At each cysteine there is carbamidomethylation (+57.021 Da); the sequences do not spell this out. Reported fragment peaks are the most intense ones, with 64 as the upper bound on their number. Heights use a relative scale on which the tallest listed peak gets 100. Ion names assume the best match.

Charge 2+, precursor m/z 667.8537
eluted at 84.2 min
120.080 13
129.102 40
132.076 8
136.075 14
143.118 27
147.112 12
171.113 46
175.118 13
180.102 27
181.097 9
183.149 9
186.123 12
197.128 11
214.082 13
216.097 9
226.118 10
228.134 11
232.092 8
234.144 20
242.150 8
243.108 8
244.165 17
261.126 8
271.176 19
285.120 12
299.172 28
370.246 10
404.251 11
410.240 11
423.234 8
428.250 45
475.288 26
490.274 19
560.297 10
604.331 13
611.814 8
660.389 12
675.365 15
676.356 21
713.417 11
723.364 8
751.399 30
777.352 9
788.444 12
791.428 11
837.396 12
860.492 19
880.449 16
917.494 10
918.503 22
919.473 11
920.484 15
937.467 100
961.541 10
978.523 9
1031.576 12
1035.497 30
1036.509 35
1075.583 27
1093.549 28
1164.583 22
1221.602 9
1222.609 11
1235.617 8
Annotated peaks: 120.080 is imm F, 129.102 is y1-H2O, 143.118 is a2, 147.112 is y1, 171.113 is b2, 228.134 is AGV internal, 234.144 is y2, 242.150 is b3, 271.176 is a4, 299.172 is b4, 404.251 is y4, 475.288 is y5, 604.331 is y6, 751.399 is y7, 880.449 is y8, 937.467 is y9, 1093.549 is y11, 1164.583 is y12, 1235.617 is y13
Best candidate: VAAGVGEFEAGISK
Reliability: 0.99
Formula: C59H95N15O20 | Error: +3.8 ppm | Intensity explained: 43% | Measured neutral mass: 1333.693 Da | Peptide ends: one end was not made by the enzyme | Order not fixed by the main ion series: G11-I12

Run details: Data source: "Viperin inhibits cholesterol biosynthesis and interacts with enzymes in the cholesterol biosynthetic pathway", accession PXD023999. The origin of the sample is Homo sapiens. The sample: strain: HEK293T; material: cells; genotype: 3x-FLAG-viperin overexpression; treatment: anti-FLAG pull-down; extract: anti-FLAG immunoprecipitation. Enzyme: trypsin. Spectra were recorded on Orbitrap Fusion using HCD fragmentation.